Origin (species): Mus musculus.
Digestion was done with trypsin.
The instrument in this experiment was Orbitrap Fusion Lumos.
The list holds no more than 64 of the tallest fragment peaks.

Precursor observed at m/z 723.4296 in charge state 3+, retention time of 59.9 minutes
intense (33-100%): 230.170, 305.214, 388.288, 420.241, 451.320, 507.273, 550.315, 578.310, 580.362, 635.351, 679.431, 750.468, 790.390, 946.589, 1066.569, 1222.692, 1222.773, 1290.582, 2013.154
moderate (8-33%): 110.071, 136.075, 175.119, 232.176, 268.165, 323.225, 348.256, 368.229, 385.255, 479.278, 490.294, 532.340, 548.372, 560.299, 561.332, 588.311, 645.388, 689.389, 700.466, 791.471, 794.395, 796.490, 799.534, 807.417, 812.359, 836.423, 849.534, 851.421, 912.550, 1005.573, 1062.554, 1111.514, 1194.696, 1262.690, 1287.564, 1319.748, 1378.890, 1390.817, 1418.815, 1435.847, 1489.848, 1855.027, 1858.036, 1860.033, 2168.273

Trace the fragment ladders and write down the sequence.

The precursor ion (m/z 723.4296, charge 3+) has a neutral mass of 2167.267 Da.

y ions read from the C-terminal end; the starting point is water plus a proton (19.018):
y1 451.320: +432.302 = K(+304.21)
y2 580.362: +129.042 = E
y3 679.431: +99.069 = V
y4 750.468: +71.037 = A
y5 849.534: +99.066 = V
y6 946.589: +97.055 = P
y7 1378.890: +432.301 = K(+304.21)
From the last y ion to the whole peptide (MH+): 789.38 = a gap, left open

From a start of one proton (1.007), the b ions read from the N-terminal end:
b1 420.241: +419.234 = D with the terminal +304.21
b2 507.273: +87.032 = S
b3 578.310: +71.037 = A
b5 790.390: +212.080 = a mass that would fit D + P
b6 1222.692: +432.302 = K(+304.21)
b7 1319.748: +97.056 = P
b8 1418.815: +99.067 = V
b9 1489.848: +71.033 = A
Remainder from the last b ion to MH+ minus water: 660.42 = a gap, left open

Putting the steps together: [TMTpro]-DSA[212.080 Da]K[TMTpro]PVAVEK[TMTpro]. This is not a full sequence.

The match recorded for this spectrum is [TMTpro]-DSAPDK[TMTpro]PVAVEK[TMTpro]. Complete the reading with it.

212.080: PD, 212.080 by calculation
Its calculated mass is 2167.267 Da, and the precursor gives 2167.267.

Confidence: 99%
Annotated peaks: internal PVA (268.165), tag ion (305.214), b1 (420.241), y1 (451.320), a2 (479.278), b2 (507.273), a3 (550.315), b3-H2O (560.299), b3 (578.310), y2 (580.362), internal PDK[TMTpro] (645.388), y3 (679.431), internal K[TMTpro]PVA (700.466), y4 (750.468), b5 (790.390), y5 (849.534), internal PDK[TMTpro]PVA (912.550), y6 (946.589), a6 (1194.696), b6 (1222.692), b7 (1319.748), y7 (1378.890), a8 (1390.817), b8 (1418.815), b9 (1489.848), precursor (2168.273)
Probable co-eluting peptide: [TMTpro]-AGGAQM[Oxidation]GVMQGPMGPM[Oxidation]GPR, 3+, precursor 722.68. Ions: y1 (175.119), b3 (490.294), b4 (561.332), b5 (689.389), b6 (836.423)